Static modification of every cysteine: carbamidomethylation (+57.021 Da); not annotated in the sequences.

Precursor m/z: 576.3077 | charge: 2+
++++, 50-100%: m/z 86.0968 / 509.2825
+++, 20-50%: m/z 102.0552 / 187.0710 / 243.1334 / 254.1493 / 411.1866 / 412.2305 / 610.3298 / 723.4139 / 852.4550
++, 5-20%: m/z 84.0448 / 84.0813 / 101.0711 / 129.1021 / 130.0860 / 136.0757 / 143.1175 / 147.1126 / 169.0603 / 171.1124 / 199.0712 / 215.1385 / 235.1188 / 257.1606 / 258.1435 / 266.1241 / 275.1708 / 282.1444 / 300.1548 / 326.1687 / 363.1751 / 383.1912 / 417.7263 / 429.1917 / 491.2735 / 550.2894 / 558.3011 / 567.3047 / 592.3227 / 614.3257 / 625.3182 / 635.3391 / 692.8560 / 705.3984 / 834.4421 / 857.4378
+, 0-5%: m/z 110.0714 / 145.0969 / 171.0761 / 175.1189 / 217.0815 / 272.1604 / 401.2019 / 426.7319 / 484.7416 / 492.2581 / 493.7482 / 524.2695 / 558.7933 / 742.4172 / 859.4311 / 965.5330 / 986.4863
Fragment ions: none
Candidate: none found

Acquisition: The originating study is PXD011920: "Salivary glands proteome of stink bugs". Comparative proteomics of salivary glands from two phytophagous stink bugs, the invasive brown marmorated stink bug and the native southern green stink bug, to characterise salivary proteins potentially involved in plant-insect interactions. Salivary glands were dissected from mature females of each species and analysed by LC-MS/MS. The protein sample was treated with trypsin for digestion. Note that the instrument was Q Exactive Plus.